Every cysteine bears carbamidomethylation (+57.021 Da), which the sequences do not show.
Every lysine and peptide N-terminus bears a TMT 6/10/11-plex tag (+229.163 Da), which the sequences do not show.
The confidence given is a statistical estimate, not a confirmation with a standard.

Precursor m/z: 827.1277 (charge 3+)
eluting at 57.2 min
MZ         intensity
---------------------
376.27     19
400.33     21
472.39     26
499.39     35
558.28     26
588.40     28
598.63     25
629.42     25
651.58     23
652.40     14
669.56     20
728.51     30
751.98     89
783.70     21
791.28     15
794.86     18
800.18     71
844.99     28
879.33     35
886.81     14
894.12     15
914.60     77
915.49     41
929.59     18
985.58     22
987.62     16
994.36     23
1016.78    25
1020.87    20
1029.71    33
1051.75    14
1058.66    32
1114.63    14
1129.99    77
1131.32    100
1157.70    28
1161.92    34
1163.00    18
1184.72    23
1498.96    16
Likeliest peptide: EAQAVADAEATIAKM[Oxidation]EK
Confidence: very strong, 99%
Modifications: oxidation on M15; Theoretical neutral mass: 2478.3608 Da; Precursor mass error: +0.2 ppm; Matched intensity: 27%; Cleavages seen: 9 of 16; Species: Pelagomonas calceolata; Order not shown by the fragments: E1-Q3, A10-K14, M15-E16
Fragment ions: 376.27 -> y1 | 400.33 -> b6^2+ | 499.39 -> y9^3+ | 558.28 -> b3 | 629.42 -> b4 | 652.40 -> y3 | 728.51 -> b5 | 783.70 -> y10^2+ | 914.60 -> b14^2+ or b7 | 985.58 -> b8 | 1016.78 -> y15-H2O^2+ | 1114.63 -> b9

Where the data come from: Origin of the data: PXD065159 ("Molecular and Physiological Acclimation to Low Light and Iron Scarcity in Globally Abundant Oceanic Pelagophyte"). The sample under study is from Pelagomonas calceolata. Experimental condition: strain: CCMP1756; material: cells; medium: Aquil synthetic seawater; mixed conditions: iron replete, deplete and resupply at high and low light, day and night, plus pooled reference; fraction: 4. Proteolysis was carried out with trypsin. Spectra were acquired by CID fragmentation; the instrument was LTQ Orbitrap Velos. Fragment tolerance: 0.5 m/z.